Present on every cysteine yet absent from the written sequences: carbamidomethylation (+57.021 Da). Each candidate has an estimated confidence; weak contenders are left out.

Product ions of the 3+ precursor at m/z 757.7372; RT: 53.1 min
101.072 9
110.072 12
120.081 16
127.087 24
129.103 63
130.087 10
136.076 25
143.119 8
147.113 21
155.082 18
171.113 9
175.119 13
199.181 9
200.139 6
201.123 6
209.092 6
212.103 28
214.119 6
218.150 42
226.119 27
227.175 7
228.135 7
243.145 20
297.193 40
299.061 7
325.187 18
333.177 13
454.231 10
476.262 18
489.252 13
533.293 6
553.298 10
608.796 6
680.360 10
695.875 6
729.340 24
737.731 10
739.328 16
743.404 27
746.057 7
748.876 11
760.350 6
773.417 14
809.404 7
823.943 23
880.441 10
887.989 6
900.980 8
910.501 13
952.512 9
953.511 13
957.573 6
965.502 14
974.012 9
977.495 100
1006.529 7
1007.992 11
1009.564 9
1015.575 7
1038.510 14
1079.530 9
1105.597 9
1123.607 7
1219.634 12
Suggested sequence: (+43.01)-GPGLEKTGVAVNKPAEFTVDAK
Confidence: uncertain, 50%
Other contenders: GPGLEK(+43.01)TGVAVNKPAEFTVDAK (uncertain, 45%)
The doubt is over which residue is modified.
From protein: Filamin-A (FLNA, P21333)
Location: 679-700
Neutral mass: 2270.190 Da
Fragment annotation for the first candidate: 120.081 = F immonium, 129.103 = y1-18, 130.087 = y1-17, 147.113 = y1, 200.139 = y2-18, 201.123 = y2-17, 218.150 = y2, 228.135 = internal GVA, 297.193 = internal KPA, 333.177 = y3, 489.252 = y9^2+, 533.293 = y5, 553.298 = y10^2+, 680.360 = y6, 773.417 = y15^2+, 809.404 = y7, 823.943 = y16^2+, 880.441 = y8, 887.989 = y17^2+, 952.512 = y18^2+, 953.511 = b10, 977.495 = y9, 1105.597 = y10, 1219.634 = y11

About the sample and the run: The sample under study is from Homo sapiens. The sample: material: kidney tissue; method: LC-MS/MS, Q Exactive HF. Proteins were proteolysed with trypsin. Dissociation method: HCD.